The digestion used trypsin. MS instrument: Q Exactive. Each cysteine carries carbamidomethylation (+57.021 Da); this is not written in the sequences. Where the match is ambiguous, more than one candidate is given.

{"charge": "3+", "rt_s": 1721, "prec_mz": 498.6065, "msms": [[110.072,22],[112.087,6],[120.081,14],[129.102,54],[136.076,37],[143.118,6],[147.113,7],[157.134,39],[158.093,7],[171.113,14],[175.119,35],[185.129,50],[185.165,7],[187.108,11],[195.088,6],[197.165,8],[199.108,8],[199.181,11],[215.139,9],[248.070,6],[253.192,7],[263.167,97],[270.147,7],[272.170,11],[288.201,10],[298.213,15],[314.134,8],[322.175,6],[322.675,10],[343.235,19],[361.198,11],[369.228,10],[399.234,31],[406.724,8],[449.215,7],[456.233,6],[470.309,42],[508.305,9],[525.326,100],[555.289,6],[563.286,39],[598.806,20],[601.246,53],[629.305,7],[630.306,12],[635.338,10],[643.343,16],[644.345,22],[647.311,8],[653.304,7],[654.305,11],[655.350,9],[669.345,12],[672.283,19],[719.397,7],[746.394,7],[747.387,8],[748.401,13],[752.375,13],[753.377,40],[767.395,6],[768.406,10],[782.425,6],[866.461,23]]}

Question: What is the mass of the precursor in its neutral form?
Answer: Taking the proton mass 1.00728 off the m/z and then multiplying by 3 gives 1492.798 Da.

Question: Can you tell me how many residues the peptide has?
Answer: 14 residues.

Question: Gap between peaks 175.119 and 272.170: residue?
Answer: Observed 97.051, residue mass 97.053, matched to proline (P).

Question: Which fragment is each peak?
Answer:
175.119: y_1
272.170: y_2
525.326: y_4
263.167: y_4^2+
406.724: y_7^2+
563.286: y_10^2+
598.806: y_11^2+
655.350: y_12^2+
185.129: b_2
298.213: b_3
158.093: y_1-17
508.305: y_4-17
157.134: a_2
270.147: int APT
314.134: int PTD
601.246: int PTDTAD
112.087: Imm-R-17

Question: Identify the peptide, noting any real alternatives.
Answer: {"LAIAPTDTADPRPR": "firm, 99%"}

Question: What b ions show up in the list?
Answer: b2 and b3.